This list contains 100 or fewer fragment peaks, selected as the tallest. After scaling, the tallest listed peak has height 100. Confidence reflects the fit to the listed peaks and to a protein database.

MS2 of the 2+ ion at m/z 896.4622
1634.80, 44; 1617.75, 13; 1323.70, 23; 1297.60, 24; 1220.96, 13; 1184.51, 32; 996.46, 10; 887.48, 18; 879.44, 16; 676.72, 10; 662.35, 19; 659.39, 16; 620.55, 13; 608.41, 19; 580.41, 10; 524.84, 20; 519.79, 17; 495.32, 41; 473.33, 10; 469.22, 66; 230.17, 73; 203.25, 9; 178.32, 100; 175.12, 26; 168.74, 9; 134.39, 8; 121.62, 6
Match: K[+229.1629]HIMGQNVADYMR (confidence 0.65); [+229.1629]-KHIMGQNVADYMR (confidence 0.30)
The peaks do not settle the modification site.
Protein's organism: Homo sapiens; Observed mass: 1790.910 Da
Fragment ions (best match): 230.17 is whole tag | 469.22 is y3 | 495.32 is b2 | 1184.51 is y10 | 175.12 is y1 | 1297.60 is y11 | 1323.70 is b10 | 662.35 is b10 2+ | 608.41 is b3 | 519.79 is b7 2+ | 580.41 is a3 | 996.46 is y8

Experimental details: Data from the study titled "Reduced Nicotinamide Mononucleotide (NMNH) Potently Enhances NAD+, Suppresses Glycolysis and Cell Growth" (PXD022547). Sample origin: Homo sapiens. Experimental condition: material: cultured cells. Digestion enzyme: trypsin. The mass spectrometer used was Orbitrap Fusion Lumos, with HCD as the fragmentation method.